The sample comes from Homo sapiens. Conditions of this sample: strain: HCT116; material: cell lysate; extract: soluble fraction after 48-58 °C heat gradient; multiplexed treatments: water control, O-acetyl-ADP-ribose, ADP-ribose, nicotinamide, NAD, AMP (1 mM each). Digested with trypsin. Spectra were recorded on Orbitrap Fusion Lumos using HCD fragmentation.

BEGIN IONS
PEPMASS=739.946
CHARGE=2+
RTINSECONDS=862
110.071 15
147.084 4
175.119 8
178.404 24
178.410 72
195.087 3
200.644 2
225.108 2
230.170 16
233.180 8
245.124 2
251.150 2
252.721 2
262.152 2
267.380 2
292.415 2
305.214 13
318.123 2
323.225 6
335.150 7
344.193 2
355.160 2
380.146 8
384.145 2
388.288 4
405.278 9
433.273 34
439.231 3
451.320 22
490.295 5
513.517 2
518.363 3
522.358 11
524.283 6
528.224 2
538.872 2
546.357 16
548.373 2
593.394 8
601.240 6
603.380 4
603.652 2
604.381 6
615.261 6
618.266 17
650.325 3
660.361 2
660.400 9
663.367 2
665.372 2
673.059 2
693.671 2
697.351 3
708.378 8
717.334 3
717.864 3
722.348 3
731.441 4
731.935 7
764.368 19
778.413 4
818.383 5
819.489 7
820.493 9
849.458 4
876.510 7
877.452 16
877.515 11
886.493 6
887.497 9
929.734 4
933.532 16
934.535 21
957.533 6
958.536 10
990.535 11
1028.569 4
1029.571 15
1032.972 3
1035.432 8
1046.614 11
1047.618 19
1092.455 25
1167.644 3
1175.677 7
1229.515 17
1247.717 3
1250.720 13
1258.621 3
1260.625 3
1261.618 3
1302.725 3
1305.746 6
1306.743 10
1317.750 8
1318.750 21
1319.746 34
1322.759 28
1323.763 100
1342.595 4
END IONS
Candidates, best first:
1) (tmtpro)-QLGGPEAAK(tmtpro) [0.99]
Formula: C53[13C]14H113N13[15N]4O19
Matched intensity: 20%
Cleavages seen: 7 of 8
Protein match: Heat shock protein beta-1 (HSPB1, P04792)
Peptide ends: one end was not made by the enzyme
Order taken from the database: P5-E6
Labelled peaks: 305.21 -> intact tag, 355.16 -> internal GPEA, 405.28 -> a1, 433.27 -> b1, 451.32 -> y1, 518.36 -> a2, 522.36 -> y2, 546.36 -> b2, 593.39 -> y3, 603.38 -> b3, 660.40 -> b4, 819.49 -> y5, 876.51 -> y6, 886.49 -> b6, 933.53 -> y7, 957.53 -> b7, 1028.57 -> b8, 1046.61 -> y8